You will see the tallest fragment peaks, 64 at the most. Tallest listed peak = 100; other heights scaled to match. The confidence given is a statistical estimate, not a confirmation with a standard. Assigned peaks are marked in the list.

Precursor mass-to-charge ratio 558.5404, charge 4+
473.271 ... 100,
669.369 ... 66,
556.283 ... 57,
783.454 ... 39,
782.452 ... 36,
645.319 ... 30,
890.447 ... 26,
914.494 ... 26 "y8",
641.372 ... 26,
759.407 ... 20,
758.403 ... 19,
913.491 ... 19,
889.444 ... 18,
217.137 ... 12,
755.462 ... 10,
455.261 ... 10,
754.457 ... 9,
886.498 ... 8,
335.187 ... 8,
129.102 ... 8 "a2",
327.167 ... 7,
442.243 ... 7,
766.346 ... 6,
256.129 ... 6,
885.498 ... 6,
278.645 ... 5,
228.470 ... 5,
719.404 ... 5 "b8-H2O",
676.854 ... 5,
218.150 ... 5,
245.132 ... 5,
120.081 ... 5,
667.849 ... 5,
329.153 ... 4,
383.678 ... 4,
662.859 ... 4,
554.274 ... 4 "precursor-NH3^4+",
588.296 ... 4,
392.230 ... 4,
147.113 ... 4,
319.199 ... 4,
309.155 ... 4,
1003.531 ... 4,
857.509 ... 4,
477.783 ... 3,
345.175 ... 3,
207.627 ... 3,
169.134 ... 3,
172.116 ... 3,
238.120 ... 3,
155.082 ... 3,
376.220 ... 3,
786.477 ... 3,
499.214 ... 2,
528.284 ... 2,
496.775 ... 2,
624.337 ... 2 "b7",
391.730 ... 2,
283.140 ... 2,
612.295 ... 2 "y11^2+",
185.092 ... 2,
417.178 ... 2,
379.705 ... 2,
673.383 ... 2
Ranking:
1) VGADPALLDRHGDSAM[Oxidation]HLALR - low

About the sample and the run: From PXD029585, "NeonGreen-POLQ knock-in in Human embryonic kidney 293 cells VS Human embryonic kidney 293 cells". Organism(s): Homo sapiens. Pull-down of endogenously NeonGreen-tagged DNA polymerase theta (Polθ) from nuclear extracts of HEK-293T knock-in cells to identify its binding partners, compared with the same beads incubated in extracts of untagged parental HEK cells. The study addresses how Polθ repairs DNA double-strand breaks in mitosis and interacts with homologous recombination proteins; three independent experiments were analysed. The sample: strain: HEK-293T; material: nuclear extract; extract: mNeonGreen-Trap immunoprecipitation. Proteins were proteolysed with trypsin. MS instrument: Orbitrap Exploris 480 | fragmentation: HCD.